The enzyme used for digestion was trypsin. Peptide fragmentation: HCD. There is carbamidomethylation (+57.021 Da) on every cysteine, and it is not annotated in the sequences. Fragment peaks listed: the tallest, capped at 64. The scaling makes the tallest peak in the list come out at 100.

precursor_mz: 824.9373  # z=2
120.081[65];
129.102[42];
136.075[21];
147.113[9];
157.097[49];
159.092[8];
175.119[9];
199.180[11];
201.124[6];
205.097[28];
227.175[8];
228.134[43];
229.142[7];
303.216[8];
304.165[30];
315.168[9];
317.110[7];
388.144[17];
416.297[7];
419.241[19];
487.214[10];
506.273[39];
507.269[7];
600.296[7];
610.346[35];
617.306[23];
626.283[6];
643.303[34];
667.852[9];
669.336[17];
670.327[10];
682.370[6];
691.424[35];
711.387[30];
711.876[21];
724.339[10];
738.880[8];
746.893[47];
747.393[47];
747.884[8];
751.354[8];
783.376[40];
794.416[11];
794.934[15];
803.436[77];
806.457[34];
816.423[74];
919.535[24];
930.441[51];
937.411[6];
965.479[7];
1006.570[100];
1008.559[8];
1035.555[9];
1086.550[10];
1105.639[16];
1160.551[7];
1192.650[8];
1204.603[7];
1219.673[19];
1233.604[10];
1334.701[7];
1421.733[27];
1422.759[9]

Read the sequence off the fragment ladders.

The neutral mass of the precursor (m/z 824.9373, 2+) is 1647.860 Da.

y ladder from the C-terminus, baseline water + proton = 19.018:
y1 147.113: +128.095 = K
y2 303.216: +156.103 = R
y3 416.297: +113.081 = L/I
y5 691.424: +275.127 = a gap that could be F + Q, or K + M(+15.99)
y6 806.457: +115.033 = D
y7 919.535: +113.078 = L/I
y8 1006.570: +87.035 = S
y9 1105.639: +99.069 = V
y10 1219.673: +114.034 = N
y11 1334.701: +115.028 = D
y12 1421.733: +87.032 = S
From the last y ion up to MH+: 227.13 = a gap that could be A + R, or L/I + N, or Q + V

Start at 1.007 (a proton) and follow the b series from the N-terminus:
b? 157.097: +156.090 = a gap that could be R, or G + V
b? 228.134: +71.037 = A
b? 315.168: +87.034 = S
b? 643.303: +328.135 = a gap, left open

These steps get as far as [156.090]ASDNVSLD[275.127]LRK, leaving the gaps open. Mass does not tell L from I, so L stands for either.

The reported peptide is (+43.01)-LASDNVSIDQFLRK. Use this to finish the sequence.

The gap of 156.090 is (+43.01)-L, calculated 156.090.
The gap of 275.127 is QF, calculated 275.127.
The peptide's calculated mass is 1647.858 Da.

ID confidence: almost certain, 99%
Explained peaks: immonium F (120.081), a(1) (129.102), y(1) (147.113), b(1) (157.097), SI internal (201.124), b(2) (228.134), y(2) (303.216), b(3) (315.168), SDN internal (317.110), ASDN internal (388.144), y(3) (416.297), y(10)++ (610.346), b(6)-NH3 (626.283), b(6) (643.303), y(11)++ (667.852), y(5) (691.424), y(13)++ (746.893), y(13)++ isotope (747.393), y(6) (806.457), parent-NH3++ (816.423), y(7) (919.535), y(8) (1006.570), y(9) (1105.639), y(10) (1219.673), y(11) (1334.701), y(12) (1421.733)